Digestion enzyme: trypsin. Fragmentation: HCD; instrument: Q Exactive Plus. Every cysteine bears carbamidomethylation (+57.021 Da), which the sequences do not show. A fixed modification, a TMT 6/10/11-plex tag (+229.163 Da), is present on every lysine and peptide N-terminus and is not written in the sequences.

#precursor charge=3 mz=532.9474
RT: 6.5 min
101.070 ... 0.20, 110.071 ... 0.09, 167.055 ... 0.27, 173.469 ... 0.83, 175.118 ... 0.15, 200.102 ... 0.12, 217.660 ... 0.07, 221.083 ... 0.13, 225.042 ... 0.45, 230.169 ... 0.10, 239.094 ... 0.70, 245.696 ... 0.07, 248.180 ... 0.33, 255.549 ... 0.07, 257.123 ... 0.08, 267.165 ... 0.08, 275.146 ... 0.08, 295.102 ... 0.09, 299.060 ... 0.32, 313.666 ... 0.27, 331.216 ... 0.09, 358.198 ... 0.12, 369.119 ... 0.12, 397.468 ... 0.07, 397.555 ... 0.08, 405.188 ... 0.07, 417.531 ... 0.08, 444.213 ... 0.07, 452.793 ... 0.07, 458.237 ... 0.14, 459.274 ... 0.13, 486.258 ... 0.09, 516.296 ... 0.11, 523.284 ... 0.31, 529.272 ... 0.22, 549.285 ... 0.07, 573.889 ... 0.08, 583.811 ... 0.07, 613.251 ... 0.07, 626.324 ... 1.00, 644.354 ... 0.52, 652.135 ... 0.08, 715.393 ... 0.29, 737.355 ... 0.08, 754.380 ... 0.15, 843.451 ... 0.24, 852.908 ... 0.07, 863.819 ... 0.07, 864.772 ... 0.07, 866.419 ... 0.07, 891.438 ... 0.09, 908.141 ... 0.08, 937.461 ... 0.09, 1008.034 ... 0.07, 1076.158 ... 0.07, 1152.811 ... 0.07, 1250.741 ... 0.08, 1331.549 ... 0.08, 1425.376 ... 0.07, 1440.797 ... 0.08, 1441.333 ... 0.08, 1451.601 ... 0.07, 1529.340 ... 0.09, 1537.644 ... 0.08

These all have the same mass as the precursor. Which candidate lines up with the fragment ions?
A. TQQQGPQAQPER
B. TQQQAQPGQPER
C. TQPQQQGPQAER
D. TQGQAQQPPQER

Final answer: D, TQGQAQQPPQER. A count of matched b and y ions gives 5 for A, 5 for B, 3 for C and 11 for D.

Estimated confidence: confident, 99%
Peaks accounted for:
101.070 imm(Q)
175.118 y1
230.169 cleaved tag
257.123 int. GQA
313.666 y5^2
331.216 b1
459.274 b2
516.296 b3
529.272 y4
626.324 y5
644.354 b4
715.393 b5
737.355 y6-NH3
754.380 y6
843.451 b6